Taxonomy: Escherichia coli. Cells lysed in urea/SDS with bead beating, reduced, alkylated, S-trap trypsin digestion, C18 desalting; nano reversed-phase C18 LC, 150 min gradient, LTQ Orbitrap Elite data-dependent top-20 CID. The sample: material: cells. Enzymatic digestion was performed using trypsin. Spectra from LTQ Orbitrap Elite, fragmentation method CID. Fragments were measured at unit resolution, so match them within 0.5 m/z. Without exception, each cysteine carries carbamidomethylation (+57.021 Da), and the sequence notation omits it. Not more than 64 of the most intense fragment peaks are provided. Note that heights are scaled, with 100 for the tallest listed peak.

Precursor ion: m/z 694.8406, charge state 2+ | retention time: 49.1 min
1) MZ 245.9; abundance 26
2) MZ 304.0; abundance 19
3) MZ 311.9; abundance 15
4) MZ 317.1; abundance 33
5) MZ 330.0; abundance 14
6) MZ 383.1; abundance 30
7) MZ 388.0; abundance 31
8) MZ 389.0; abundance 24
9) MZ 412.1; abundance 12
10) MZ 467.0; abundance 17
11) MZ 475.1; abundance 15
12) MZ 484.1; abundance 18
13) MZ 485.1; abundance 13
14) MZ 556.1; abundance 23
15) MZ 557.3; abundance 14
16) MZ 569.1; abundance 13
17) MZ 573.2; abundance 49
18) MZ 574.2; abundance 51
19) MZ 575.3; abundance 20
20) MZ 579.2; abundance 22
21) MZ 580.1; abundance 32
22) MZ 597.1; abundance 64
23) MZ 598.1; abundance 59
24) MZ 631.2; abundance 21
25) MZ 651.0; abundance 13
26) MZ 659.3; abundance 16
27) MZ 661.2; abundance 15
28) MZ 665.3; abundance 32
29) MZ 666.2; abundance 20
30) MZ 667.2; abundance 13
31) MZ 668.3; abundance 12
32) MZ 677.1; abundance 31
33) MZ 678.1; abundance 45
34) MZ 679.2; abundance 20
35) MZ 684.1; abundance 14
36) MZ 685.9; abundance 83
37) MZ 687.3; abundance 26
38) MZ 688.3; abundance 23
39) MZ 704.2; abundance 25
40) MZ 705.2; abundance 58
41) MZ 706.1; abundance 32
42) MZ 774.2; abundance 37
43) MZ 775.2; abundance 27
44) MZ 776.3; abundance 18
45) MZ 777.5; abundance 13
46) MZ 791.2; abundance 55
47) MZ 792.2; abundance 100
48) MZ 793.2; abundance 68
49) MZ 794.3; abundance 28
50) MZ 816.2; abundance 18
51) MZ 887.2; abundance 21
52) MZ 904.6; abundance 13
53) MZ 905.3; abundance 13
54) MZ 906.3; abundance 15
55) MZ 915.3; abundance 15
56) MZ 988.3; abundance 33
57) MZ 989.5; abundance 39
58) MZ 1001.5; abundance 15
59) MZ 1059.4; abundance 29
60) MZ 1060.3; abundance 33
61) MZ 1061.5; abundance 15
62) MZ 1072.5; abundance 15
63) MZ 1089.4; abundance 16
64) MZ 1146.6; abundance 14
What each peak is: nothing assigned
What it could be: unassigned